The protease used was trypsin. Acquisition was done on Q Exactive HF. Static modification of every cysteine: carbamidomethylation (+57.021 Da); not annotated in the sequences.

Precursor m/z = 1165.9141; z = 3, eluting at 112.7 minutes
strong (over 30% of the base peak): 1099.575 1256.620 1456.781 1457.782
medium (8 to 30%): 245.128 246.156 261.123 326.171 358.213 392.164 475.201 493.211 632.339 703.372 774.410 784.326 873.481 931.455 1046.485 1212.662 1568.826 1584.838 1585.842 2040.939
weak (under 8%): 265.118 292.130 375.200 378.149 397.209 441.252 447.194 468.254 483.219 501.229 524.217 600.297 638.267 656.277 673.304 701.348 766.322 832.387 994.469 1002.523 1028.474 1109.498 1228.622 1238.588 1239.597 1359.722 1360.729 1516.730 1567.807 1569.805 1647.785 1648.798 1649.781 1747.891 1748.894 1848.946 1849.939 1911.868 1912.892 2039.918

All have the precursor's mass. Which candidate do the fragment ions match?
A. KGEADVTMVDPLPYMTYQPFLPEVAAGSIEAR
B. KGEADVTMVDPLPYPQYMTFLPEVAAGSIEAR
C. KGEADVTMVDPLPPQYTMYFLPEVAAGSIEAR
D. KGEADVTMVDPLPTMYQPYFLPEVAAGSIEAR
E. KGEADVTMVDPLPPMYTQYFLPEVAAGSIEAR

It is A, KGEADVTMVDPLPYMTYQPFLPEVAAGSIEAR. Per candidate, the matched b and y ions number 25 for A, 18 for B, 17 for C, 18 for D and 17 for E.

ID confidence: secure, 99%
Fragment assignments:
245.128  internal PF
246.156  y2
261.123  internal PY
265.118  internal TY
292.130  internal YQ
326.171  internal DPL
358.213  internal PFL
375.200  y3
392.164  internal PYM
397.209  internal PEVA
447.194  internal DVTM
483.219  b5-H2O
493.211  internal PYMT
501.229  b5
524.217  internal MTYQ
600.297  b6
632.339  y6
656.277  internal PYMTY
701.348  b7
703.372  y7
774.410  y8
832.387  b8
873.481  y9
931.455  b9
1002.523  y10
1028.474  b10-H2O
1046.485  b10
1099.575  y11
1212.662  y12
1228.622  a12
1239.597  b12-NH3
1256.620  b12
1359.722  y13
1360.729  y13+i
1456.781  y14
1457.782  y14+i
1516.730  b14
1567.807  y15-NH3
1584.838  y15
1585.842  y15+i
1647.785  b15
1648.798  b15+i
1747.891  y16
1748.894  y16+i
1848.946  y17
1849.939  y17+i
1911.868  b17
2039.918  b18